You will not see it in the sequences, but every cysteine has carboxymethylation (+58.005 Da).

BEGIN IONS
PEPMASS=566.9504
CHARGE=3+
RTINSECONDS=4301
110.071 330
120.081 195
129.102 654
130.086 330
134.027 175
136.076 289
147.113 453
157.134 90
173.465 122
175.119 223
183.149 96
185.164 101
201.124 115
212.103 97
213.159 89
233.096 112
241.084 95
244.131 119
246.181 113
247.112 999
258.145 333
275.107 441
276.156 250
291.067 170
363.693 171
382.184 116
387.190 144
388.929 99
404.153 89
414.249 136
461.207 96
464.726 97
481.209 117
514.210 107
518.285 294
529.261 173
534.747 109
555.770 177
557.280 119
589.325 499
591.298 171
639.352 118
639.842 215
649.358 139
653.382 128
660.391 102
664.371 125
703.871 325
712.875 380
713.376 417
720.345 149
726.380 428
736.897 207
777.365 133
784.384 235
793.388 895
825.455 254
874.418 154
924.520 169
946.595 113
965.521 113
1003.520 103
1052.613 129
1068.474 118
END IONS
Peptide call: LCEQDKVVHALEEK
Match confidence: near certain, 99%
Mods: only the fixed ones
Elemental formula: C72H119N19O26S
Monoisotopic mass: 1697.8294 Da
Share of listed intensity explained: 69%
Source protein: Pleckstrin homology domain-containing family A member 5 (PLEKHA5, Q9HAU0)
Position in protein: 642-655
Order not fixed by the main ion series: Q4-D5, L11-E12
Interpreted peaks: 247.112 a2; 793.388 y13^2; 129.102 y1-H2O; 589.325 y5; 147.113 y1; 275.107 b2; 726.380 y6; 713.376 y12^2+i; 712.875 y12^2; 258.145 y2-H2O; 130.086 y1-NH3; 110.071 imm(H); 703.871 y12-H2O^2; 518.285 y4; 825.455 y7; 276.156 y2; 784.384 y13-H2O^2; 639.842 y11-NH3^2; 555.770 b9^2; 529.261 y13^3; 363.693 y6^2; 591.298 b10^2; 291.067 internal-CE; 924.520 y8; 874.418 b7; 387.190 y3-H2O; 1052.613 y9; 244.131 internal-DK; 639.352 y11-H2O^2; 404.153 b3

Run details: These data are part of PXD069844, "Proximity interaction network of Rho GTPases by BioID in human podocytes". The material is from Homo sapiens. Sample conditions: material: immortalized podocytes, streptavidin pulldown; treatment: BioID bait Cdc42; genotype: wild type. The digest was prepared with trypsin. The mass spectrometer used for acquisition was Orbitrap Fusion.